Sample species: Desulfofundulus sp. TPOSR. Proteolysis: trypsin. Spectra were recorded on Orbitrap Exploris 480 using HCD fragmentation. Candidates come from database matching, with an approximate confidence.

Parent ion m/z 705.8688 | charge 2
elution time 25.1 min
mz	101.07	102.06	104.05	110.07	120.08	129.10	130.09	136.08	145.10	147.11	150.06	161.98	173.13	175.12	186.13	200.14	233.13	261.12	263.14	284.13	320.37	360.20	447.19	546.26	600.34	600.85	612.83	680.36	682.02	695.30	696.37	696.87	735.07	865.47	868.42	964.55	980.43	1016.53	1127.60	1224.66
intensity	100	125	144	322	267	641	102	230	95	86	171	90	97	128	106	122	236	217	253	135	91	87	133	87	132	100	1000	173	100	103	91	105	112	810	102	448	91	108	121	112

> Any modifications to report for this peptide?
No.

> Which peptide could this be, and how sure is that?
ADPYVGKMNFIR [99%]

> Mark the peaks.
imm. M = 104.05; imm. F = 120.08; imm. Y = 136.08; y1 = 175.12; int. GK = 186.13; int. PY-CO = 233.13; int. PY = 261.12; int. YV = 263.14; b3 = 284.13; int. PYV = 360.20; b4 = 447.19; b5 = 546.26; y10^2 = 612.83; y5 = 680.36; p-H2O^2 = 696.87; y7 = 865.47; y8 = 964.55; y9 = 1127.60; y10 = 1224.66

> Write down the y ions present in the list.
y1, y5, y7, y8, y9 and y10.

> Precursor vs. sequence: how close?
The error is +7.4 ppm, given a calculated m/z of 705.8636.